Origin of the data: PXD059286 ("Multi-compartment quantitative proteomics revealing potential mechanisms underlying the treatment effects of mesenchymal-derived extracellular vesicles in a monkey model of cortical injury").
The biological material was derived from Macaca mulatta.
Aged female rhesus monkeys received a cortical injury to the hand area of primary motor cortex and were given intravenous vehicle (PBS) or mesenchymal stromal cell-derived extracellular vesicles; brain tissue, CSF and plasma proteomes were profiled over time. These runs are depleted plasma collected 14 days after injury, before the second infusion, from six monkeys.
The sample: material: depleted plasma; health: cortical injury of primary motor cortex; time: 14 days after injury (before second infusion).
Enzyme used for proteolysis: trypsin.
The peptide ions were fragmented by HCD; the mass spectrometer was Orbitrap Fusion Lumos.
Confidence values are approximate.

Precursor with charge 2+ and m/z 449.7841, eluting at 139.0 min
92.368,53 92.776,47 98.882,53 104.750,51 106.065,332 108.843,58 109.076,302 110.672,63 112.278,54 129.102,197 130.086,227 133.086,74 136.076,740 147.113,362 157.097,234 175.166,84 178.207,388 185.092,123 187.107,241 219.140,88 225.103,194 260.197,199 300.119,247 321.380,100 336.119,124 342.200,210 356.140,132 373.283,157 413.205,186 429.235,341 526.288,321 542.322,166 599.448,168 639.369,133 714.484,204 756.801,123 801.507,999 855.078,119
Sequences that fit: {"PSDLLLLK": "very strong"}
Formula: C42H75N9O12
Calculated mass: 897.5535 Da
Mass error: +0.1 ppm
Neutral mass: 897.554 Da
Order taken from the database: none
Marked peaks: y7+ at 801.507, y1+ at 147.113, int. SDLL at 429.235, b5+ at 526.288, b3+ at 300.119, a2+ at 157.097, y1-NH3+ at 130.086, int. DLL at 342.200, y6+ at 714.484, y2+ at 260.197, y1-H2O+ at 129.102, b4+ at 413.205, y5+ at 599.448, y3+ at 373.283, b6+ at 639.369, b2+ at 185.092